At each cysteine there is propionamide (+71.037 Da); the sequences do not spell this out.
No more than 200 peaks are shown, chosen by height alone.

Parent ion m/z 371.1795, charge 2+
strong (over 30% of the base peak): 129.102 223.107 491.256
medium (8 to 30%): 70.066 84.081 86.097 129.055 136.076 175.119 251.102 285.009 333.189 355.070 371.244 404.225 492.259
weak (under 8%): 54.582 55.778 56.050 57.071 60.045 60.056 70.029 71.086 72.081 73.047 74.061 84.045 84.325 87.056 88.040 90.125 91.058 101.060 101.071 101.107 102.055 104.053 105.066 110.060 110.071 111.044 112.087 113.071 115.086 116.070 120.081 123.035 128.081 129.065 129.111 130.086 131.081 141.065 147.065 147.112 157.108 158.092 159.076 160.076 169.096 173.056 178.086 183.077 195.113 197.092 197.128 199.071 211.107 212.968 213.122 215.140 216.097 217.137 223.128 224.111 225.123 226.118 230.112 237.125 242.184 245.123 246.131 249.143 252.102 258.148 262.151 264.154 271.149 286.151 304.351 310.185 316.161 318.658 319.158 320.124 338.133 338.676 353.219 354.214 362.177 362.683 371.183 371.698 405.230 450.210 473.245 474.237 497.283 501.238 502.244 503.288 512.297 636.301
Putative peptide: SYSAASR [very high, 99%]
Protein match: non-specific serine/threonine protein kinase (TP53RK, A0AAA9TU86) | Precursor neutral mass: 740.344 Da | Residues the ladder does not order: S1-Y2
Fragment ions:
y1+	175.119
y2+	262.151
y3+	333.189
y4+	404.225
y5+	491.256
y5++	246.131
b2+	251.102
b3+	338.133
y1-H2O+	157.108
y1-NH3+	158.092
y2-NH3+	245.123
y3-NH3+	316.161
y5-H2O+	473.245
y5-H2O++	237.125
y6-H2O++	318.658
b3-H2O+	320.124
a1+	60.045
a2+	223.107
prec-H2O++	362.177
int(SA-CO)	131.081
int(SA-H2O)	141.065
int(SA)	159.076
int(SAA)	230.112
immonium R-NH3	112.087
immonium Y	136.076
a2+ 13C	224.111
b2+ 13C	252.102
y6-H2O++ 13C	319.158
y4+ 13C	405.230
y5+ 13C	492.259

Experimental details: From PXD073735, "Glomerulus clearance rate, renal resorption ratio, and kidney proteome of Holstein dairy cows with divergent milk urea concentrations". Sample: Bos taurus. Experimental condition: strain: German Holstein; material: kidney cortex and medulla; medium: total mixed ration, 15% crude protein. The protease here was trypsin. The instrument was Q Exactive HF.